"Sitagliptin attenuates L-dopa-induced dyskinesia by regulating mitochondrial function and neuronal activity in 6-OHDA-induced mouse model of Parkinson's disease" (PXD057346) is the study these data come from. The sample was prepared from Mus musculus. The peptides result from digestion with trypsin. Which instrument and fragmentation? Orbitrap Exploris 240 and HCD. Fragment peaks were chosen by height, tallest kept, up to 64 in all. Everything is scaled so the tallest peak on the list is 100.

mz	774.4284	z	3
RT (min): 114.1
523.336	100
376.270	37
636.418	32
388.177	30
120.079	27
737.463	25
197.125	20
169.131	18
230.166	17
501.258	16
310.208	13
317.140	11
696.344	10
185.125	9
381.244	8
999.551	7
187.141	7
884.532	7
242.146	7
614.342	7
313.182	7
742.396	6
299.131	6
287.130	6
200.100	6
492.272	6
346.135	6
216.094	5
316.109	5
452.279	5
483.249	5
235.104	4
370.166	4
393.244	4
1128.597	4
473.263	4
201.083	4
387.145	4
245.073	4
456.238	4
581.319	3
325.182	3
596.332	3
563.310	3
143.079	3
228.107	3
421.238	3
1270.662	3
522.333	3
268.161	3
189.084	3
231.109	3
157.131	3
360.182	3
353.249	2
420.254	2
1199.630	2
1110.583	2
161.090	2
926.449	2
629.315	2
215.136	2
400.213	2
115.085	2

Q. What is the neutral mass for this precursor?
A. The m/z less the proton mass (1.00728), all multiplied by 3, is 2320.263 Da.

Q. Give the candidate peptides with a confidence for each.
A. TSQAILQPVLAAEDFTIFK(tmt)
Match confidence: very strong

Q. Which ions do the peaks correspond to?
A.
  115.085 internal-AA-28
  120.079 Imm-F
  143.079 internal-AA
  157.131 internal-AI-28
  161.090 a(2)
  169.131 internal-PV-28
  185.125 internal-AI
  187.141 internal-TI-28
  189.084 b(2)
  197.125 internal-PV
  200.100 internal-QA
  201.083 internal-AE
  215.136 internal-TI
  216.094 internal-SQ
  230.166 intact tag
  242.146 internal-LQ
  245.073 internal-ED
  287.130 internal-SQA
  299.131 b(3)-18
  310.208 internal-PVL
  313.182 internal-QAI
  316.109 internal-AED
  317.140 b(3)
  325.182 internal-QPV
  360.182 a(4)
  370.166 b(4)-18
  376.270 y(1)
  381.244 internal-PVLA
  387.145 internal-AAED
  388.177 b(4)
  400.213 internal-SQAI
  452.279 internal-ILQP
  473.263 a(5)
  483.249 b(5)-18
  501.258 b(5)
  523.336 y(2)
  581.319 internal-PVLAAE
  596.332 b(6)-18
  614.342 b(6)
  636.418 y(3)
  737.463 y(4)
  742.396 b(7)
  884.532 y(5)
  999.551 y(6)
  1110.583 y(7)-18
  1128.597 y(7)
  1199.630 y(8)
  1270.662 y(9)